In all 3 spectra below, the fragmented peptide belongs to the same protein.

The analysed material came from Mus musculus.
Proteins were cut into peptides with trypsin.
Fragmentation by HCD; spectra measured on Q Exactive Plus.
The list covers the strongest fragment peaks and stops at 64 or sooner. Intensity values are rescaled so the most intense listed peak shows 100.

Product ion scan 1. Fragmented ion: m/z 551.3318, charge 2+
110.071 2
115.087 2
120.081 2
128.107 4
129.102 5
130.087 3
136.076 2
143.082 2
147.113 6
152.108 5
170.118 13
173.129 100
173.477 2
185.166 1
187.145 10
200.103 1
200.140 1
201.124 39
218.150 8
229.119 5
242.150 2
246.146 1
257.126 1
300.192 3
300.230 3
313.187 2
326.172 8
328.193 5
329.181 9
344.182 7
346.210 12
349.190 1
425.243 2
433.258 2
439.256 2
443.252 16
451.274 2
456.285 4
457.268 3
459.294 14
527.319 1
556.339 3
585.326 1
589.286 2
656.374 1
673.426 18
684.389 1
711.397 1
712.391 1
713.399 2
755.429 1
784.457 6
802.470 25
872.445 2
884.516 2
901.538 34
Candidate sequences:
- SIVEK[hydroxyisobutyryl]IQAK (prob. 90%)
Peak annotations: {"147.11": "y1", "218.15": "y2", "346.21": "y3", "459.29": "y4", "673.43": "y5", "802.47": "y6", "901.54": "y7", "451.27": "y7^2", "201.12": "b2", "300.19": "b3", "884.52": "b7", "129.10": "y1-18", "130.09": "y1-17", "200.14": "y2-18", "329.18": "y3-17", "784.46": "y6-18", "173.13": "a2", "200.10": "internal-QA", "229.12": "internal-VE", "242.15": "internal-IQ", "313.19": "internal-IQA", "326.17": "internal-EK[hydroxyisobutyryl]-18", "344.18": "internal-EK[hydroxyisobutyryl]", "425.24": "internal-VEK[hydroxyisobutyryl]-18", "439.26": "internal-EK[hydroxyisobutyryl]I-18", "443.25": "internal-VEK[hydroxyisobutyryl]", "456.29": "internal-K[hydroxyisobutyryl]IQ", "457.27": "internal-EK[hydroxyisobutyryl]I", "527.32": "internal-K[hydroxyisobutyryl]IQA", "556.34": "internal-IVEK[hydroxyisobutyryl]", "585.33": "internal-EK[hydroxyisobutyryl]IQ"}

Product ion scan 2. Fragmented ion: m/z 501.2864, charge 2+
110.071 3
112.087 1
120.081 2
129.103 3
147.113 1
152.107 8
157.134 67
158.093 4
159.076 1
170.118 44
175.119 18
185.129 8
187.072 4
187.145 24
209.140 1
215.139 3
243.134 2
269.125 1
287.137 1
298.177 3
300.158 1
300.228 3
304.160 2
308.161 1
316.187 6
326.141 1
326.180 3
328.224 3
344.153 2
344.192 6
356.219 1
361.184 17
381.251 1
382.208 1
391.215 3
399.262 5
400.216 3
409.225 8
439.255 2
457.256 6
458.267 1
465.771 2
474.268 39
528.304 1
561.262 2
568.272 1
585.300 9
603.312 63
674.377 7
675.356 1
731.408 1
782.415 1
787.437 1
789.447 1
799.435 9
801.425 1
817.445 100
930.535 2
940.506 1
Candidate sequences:
- AIK[hydroxyisobutyryl]ELGER (prob. 90%)
Peak annotations: {"175.12": "y1", "304.16": "y2", "361.18": "y3", "474.27": "y4", "603.31": "y5", "817.45": "y6", "409.23": "y6^2", "930.54": "y7", "465.77": "y7^2", "185.13": "b2", "399.26": "b3", "528.30": "b4", "158.09": "y1-17", "287.14": "y2-17", "585.30": "y5-18", "799.44": "y6-18", "400.22": "y6-18^2", "457.26": "y7-17^2", "381.25": "b3-18", "157.13": "a2", "159.08": "internal-GE-28", "187.07": "internal-GE", "215.14": "internal-EL-28", "243.13": "internal-EL", "300.16": "internal-ELG", "300.23": "internal-IK[hydroxyisobutyryl]-28", "328.22": "internal-IK[hydroxyisobutyryl]", "112.09": "imm. R-17"}

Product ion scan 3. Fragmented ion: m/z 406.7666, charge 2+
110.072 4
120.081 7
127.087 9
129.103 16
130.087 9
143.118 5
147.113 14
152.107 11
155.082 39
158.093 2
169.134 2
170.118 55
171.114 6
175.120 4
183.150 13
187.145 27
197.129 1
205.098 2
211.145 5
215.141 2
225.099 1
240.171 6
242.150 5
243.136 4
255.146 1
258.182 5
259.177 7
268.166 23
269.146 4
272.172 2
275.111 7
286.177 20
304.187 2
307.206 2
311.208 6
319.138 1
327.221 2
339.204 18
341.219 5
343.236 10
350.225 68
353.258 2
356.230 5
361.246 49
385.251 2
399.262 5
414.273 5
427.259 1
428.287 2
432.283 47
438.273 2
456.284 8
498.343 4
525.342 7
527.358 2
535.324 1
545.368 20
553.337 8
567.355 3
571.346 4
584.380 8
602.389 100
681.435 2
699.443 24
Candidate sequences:
- LPGIAK[hydroxyisobutyryl]K (prob. 90%)
Peak annotations: {"147.11": "y1", "361.25": "y2", "432.28": "y3", "545.37": "y4", "602.39": "y5", "699.44": "y6", "350.23": "y6^2", "211.15": "b2", "268.17": "b3", "129.10": "y1-18", "130.09": "y1-17", "343.24": "y2-18", "414.27": "y3-18", "527.36": "y4-18", "183.15": "a2", "240.17": "a3", "127.09": "internal-PG-28", "143.12": "internal-GI-28", "155.08": "internal-PG", "171.11": "internal-GI", "242.15": "internal-GIA", "258.18": "internal-AK[hydroxyisobutyryl]-28", "286.18": "internal-AK[hydroxyisobutyryl]", "339.20": "internal-PGIA", "399.26": "internal-IAK[hydroxyisobutyryl]", "456.28": "internal-GIAK[hydroxyisobutyryl]", "553.34": "internal-PGIAK[hydroxyisobutyryl]"}

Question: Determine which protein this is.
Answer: Reticulon-3 (Rtn3, Q9ES97).

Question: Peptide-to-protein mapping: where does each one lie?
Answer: AIKELGER (685-692), SIVEKIQAK (946-954), LPGIAKK (955-961).

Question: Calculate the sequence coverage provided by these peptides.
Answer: 24 of 964 residues covered (2%).